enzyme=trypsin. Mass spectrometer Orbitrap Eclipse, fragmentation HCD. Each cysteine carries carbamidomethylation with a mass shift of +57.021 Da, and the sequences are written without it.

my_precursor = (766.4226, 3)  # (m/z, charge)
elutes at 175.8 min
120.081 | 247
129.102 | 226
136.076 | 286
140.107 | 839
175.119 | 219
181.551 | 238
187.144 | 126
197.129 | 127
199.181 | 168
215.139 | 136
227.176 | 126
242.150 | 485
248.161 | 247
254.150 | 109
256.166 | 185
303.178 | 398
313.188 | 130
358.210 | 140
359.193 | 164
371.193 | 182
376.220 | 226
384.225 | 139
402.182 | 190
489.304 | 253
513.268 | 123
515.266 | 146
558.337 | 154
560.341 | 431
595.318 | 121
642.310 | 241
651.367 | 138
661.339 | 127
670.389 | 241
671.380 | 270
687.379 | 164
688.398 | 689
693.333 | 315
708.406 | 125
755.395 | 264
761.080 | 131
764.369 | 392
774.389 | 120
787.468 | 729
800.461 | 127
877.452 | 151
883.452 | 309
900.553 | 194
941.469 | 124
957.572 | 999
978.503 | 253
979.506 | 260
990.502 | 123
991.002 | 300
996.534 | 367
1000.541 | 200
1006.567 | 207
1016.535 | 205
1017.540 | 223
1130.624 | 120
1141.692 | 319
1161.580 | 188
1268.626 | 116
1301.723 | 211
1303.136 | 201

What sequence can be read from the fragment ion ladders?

The precursor at m/z 766.4226 with charge 3+ has a neutral mass of 2296.246 Da.

y series read C-terminus first; origin at water plus a proton (19.018):
y2 248.161: +229.143 = a gap that fits K + T (order open)
y3 376.220: +128.059 = Q
y4 489.304: +113.084 = L/I
y5 560.341: +71.037 = A
y6 688.398: +128.057 = Q
y7 787.468: +99.070 = V
y8 900.553: +113.085 = L/I
y9 957.572: +57.019 = G
y 1141.692: +184.120 = a gap that fits A + L/I (order open)
y 1301.723: +160.031 = C(+57.02)
Step from the last y ion to MH+: 995.53 = an open gap

b ladder (N-terminus first), start = proton (1.007):
b 256.166: +255.159 = a gap that fits R + V (order open)
b 384.225: +128.059 = Q
b 513.268: +129.043 = E
b 642.310: +129.042 = E
b 755.395: +113.085 = L/I
b 883.452: +128.057 = Q
b 996.534: +113.082 = L/I

Result: <gap 255.159>QEELQLC<gap 184.120>GLVQALQ<gap 229.143>, incomplete where a mass is shown. L = Leu or Ile.

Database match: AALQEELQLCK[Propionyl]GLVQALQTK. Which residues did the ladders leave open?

255.159 = AAL (calculated 255.158)
184.120 = K[Propionyl] (calculated 184.121)
229.143 = TK (calculated 229.143)
Total: 2296.246 Da calculated, 2296.246 Da from the precursor.

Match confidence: high
Identified fragments: {"129.102": "y1-H2O", "242.150": "internal LQ", "248.161": "y2", "256.166": "b3", "313.188": "internal ALQ", "358.210": "y3-H2O", "359.193": "y3-NH3", "371.193": "internal LQE", "376.220": "y3", "384.225": "b4", "402.182": "internal QLC", "489.304": "y4", "513.268": "b5", "515.266": "internal LQLC", "560.341": "y5", "642.310": "b6", "651.367": "y11++", "670.389": "y6-H2O", "671.380": "y6-NH3", "688.398": "y6", "755.395": "b7", "787.468": "y7", "883.452": "b8", "900.553": "y8", "957.572": "y9", "979.506": "b9-NH3", "996.534": "b9", "1141.692": "y10", "1301.723": "y11"}